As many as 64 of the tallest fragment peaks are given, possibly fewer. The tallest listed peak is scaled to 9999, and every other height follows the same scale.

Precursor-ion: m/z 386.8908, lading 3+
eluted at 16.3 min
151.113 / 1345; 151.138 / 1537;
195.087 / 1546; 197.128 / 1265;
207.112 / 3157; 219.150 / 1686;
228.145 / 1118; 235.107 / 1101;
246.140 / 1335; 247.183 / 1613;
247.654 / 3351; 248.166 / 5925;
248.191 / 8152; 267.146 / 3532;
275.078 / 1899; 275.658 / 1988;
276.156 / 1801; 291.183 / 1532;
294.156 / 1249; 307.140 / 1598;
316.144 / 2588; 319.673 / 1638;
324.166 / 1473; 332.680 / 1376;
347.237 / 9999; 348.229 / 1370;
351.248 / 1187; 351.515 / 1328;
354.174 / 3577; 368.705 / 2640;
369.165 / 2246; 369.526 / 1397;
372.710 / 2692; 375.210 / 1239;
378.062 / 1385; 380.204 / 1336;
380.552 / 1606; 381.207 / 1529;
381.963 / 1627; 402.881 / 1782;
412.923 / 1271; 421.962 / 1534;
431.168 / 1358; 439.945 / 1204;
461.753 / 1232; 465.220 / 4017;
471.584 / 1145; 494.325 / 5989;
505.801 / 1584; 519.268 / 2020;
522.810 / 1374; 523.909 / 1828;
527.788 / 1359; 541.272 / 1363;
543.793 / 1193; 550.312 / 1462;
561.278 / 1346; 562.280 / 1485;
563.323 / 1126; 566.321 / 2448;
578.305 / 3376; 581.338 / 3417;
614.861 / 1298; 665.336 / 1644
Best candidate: NGHVGISFVPK[+4.0251] (confident)
Theoretical neutral mass: 1157.6495 Da
Mass error: +0.9 ppm
Explained intensity: 24%
Bond coverage: 6 of 10
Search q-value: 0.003
Taxon: Homo sapiens
Observed mass: 1157.651 Da
Residues the ladder does not order: G2-G5, F8-V9
Peak labels:
151.138 y1
248.191 y2
494.325 y4
291.183 y5^2
522.810 y10^2
465.220 b5
578.305 b6
665.336 b7
561.278 b6-NH3
324.166 b7-H2O^2
550.312 a6
294.156 internal GHV

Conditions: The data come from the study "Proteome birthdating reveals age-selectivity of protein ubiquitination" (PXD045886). The sample comes from Homo sapiens. The study develops proteome birthdating, which barcodes proteins by their time of synthesis with NeuCode isotopic lysine labels, to measure turnover and the age distribution of ubiquitinated proteins in human cells. These two runs are vehicle (DMSO) treated replicates. The sample: treatment: vehicle (DMSO). Protease for the digest: trypsin. The mass spectrometer used was Orbitrap Fusion Lumos, with HCD as the fragmentation method.